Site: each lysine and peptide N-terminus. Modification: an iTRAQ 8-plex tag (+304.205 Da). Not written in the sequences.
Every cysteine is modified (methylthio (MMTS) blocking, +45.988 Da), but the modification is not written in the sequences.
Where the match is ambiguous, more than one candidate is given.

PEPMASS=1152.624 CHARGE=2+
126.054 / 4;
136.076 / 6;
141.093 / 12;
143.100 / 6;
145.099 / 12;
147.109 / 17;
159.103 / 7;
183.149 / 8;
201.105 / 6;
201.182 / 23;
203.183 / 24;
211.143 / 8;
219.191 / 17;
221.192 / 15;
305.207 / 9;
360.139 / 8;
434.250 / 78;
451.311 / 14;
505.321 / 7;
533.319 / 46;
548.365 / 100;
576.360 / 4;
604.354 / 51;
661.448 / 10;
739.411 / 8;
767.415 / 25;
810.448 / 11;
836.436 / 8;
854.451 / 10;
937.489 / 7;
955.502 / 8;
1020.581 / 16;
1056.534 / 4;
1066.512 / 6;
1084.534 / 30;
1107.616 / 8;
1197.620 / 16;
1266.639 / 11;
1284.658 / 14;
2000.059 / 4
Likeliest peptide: EVAYSTEISPICLPK
How sure: high
Other possibilities: none
Modified residues: only the fixed ones | Molecular formula: C89[13C]14H170N22[15N]2O30S2 | Calculated mass: 2303.2367 Da | Intensity explained: 77% | Organism: Trichinella pseudospiralis | Precursor neutral mass: 2303.233 Da
Ions assigned:
136.076  immonium Y
183.149  int. PI-CO
211.143  int. PI
305.207  whole tag
360.139  int. PIC
434.250  b1
451.311  y1
505.321  a2
533.319  b2
548.365  y2
576.360  a3
604.354  b3
661.448  y3
767.415  b4
810.448  y4
836.436  b5-H2O
854.451  b5
937.489  b6-H2O
955.502  b6
1020.581  y6
1066.512  b7-H2O
1084.534  b7
1107.616  y7
1197.620  b8
1266.639  b9-H2O
1284.658  b9

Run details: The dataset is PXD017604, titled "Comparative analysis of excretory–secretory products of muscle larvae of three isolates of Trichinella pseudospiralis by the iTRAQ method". Biological source: Trichinella pseudospiralis. Sample conditions: material: excretory-secretory products of muscle larvae; time: muscle larva stage; isolates mixed: USA, Australia, Russia (2 channels each). Digested with trypsin. Spectrometer: Q Exactive.